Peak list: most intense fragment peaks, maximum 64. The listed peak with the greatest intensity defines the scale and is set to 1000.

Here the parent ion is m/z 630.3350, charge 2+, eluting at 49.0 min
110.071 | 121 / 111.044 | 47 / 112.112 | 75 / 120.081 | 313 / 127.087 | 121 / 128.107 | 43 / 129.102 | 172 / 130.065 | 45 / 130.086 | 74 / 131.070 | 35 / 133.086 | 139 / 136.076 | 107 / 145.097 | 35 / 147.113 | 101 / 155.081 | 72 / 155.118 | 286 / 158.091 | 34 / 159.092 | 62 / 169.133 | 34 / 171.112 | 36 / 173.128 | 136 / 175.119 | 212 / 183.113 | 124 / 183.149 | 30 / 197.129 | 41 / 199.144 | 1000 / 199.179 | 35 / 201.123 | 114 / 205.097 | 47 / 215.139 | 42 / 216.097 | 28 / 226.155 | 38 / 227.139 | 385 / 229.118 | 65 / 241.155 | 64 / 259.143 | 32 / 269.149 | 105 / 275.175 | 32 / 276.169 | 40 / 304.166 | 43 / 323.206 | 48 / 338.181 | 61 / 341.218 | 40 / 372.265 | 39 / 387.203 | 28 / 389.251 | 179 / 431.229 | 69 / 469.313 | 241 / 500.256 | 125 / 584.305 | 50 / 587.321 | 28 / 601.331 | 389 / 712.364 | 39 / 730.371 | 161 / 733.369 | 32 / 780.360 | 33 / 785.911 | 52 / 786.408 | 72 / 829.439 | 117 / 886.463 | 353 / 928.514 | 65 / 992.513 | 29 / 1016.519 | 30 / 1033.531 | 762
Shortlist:
#1 (+26)-TVFGVEPDLTR (80%)
Interpreted peaks:
a2 199.144
y9 1033.531
y5 601.331
b2 227.139
y8 886.463
Imm-F 120.081
y1 175.119
y3 389.251
y6 730.371
y7 829.439
internal VE-CO 201.123
b4 431.229
internal VE 229.118
y5-NH3 584.305
internal FG 205.097
internal VFG 304.166
internal LT 215.139
internal LT-H2O 197.129
y2 276.169
y6-H2O 712.364
y1-NH3 158.091
y2-NH3 259.143

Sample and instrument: The sample originates from Homo sapiens. Conditions of this sample: extract: 3-10 kDa ultrafiltration fraction. Proteins were proteolysed with trypsin. The fragmentation method was HCD, and the measurements were made on Orbitrap Fusion Lumos.